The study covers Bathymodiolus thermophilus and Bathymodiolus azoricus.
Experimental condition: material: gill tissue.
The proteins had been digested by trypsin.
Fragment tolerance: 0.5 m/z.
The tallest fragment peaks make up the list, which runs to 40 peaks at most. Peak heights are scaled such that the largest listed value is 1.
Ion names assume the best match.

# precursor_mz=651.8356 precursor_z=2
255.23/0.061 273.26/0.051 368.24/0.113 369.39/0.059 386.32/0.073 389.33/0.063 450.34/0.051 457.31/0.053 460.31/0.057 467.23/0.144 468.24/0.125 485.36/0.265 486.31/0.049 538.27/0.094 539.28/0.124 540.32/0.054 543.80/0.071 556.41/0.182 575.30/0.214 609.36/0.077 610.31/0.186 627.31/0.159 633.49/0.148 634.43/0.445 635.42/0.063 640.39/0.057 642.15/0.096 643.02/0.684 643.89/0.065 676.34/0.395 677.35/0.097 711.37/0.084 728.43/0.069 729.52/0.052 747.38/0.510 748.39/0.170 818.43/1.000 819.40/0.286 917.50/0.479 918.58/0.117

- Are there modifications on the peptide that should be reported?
  No, none.

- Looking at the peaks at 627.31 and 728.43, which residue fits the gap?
  Here the gap is 101.12, a match for threonine (T) with its residue mass of 101.05.

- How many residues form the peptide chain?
  14 amino acid residues.

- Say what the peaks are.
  {"y4": 389.33, "y5 +A": 460.31, "y6 +D": 575.30, "y7 +T": 676.34, "y8 +A": 747.38, "y9 +A": 818.43, "y10 +V": 917.50, "b3 +ANS": 273.26, "b4 +L": 386.32, "b5 +V": 485.36, "b6 +A": 556.41, "b7 +A": 627.31, "b8 +T": 728.43, "y10-H2O(2+)": 450.34, "b3-H2O": 255.23, "b4-H2O": 368.24, "b5-H2O": 467.23, "b6-H2O": 538.27, "b6-NH3": 539.28, "b7-H2O": 609.36, "b7-NH3": 610.31, "b8-NH3": 711.37, "a5": 457.31, "prec-H2O(2+)": 643.02, "b5 M+1": 486.31, "b6-NH3 M+1": 540.32, "y7 M+1": 677.35, "y8 M+1": 748.39, "y9 M+1": 819.40, "y10 M+1": 918.58}

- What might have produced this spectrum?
  1. ANSLVAATDANAGK | confident

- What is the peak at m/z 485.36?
  m/z 485.36 corresponds to b5, i.e. the first 5 residues (ANSLV), charge 1+.

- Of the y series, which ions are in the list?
  y4, y5, y6, y7, y8, y9 and y10.

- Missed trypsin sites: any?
  No missed sites.

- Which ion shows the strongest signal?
  You are looking at y9 at m/z 818.43, which corresponds to the last 9 residues (AATDANAGK), charge 1+.